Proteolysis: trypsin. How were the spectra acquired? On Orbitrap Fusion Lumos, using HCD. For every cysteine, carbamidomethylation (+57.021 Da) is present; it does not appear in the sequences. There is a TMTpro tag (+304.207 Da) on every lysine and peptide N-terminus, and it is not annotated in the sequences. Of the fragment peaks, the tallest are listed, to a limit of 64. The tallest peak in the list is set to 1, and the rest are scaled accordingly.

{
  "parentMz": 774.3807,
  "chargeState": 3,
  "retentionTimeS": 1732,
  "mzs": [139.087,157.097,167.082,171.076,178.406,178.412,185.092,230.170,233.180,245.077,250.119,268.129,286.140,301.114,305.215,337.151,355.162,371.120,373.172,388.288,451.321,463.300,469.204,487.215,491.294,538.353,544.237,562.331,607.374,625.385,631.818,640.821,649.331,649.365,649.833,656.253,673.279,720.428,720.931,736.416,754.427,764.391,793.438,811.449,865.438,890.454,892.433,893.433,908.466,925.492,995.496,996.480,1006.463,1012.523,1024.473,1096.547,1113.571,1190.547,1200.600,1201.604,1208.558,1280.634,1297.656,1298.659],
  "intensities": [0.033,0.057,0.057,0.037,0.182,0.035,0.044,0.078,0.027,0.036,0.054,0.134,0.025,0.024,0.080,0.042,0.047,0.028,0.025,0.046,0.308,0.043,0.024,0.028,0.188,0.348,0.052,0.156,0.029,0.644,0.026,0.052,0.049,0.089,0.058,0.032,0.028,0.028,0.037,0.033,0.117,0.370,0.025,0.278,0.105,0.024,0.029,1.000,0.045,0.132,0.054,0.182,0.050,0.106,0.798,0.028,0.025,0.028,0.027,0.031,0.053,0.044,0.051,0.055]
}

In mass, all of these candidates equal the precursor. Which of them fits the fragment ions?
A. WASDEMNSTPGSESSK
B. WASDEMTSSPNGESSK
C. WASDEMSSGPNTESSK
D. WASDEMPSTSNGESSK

D (WASDEMPSTSNGESSK). Tally of matched b and y ions: 12 for A, 14 for B, 12 for C and 18 for D.

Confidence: near certain, 99%
Assigned peaks: 451.321 = y1 | 538.353 = y2 | 625.385 = y3 | 754.427 = y4 | 811.449 = y5 | 925.492 = y6 | 1012.523 = y7 | 1113.571 = y8 | 1200.600 = y9 | 1297.656 = y10 | 649.331 = y10(2+) | 491.294 = b1 | 562.331 = b2 | 649.365 = b3 | 764.391 = b4 | 893.433 = b5 | 1024.473 = b6 | 1208.558 = b8 | 607.374 = y3-18 | 736.416 = y4-18 | 793.438 = y5-18 | 908.466 = y6-17 | 995.496 = y7-17 | 1096.547 = y8-17 | 1280.634 = y10-17 | 640.821 = y10-17(2+) | 1006.463 = b6-18 | 1190.547 = b8-18 | 463.300 = a1 | 865.438 = a5 | 996.480 = a6 | 157.097 = int. PS-28 | 167.082 = int. PS-18 | 185.092 = int. PS | 245.077 = int. DE | 268.129 = int. PST-18 | 286.140 = int. PST | 301.114 = int. NGE | 373.172 = int. PSTS | 487.215 = int. PSTSN | 544.237 = int. PSTSNG | 305.215 = intact tag | 649.833 = y10(2+) isotope | 1201.604 = y9 isotope | 1298.659 = y10 isotope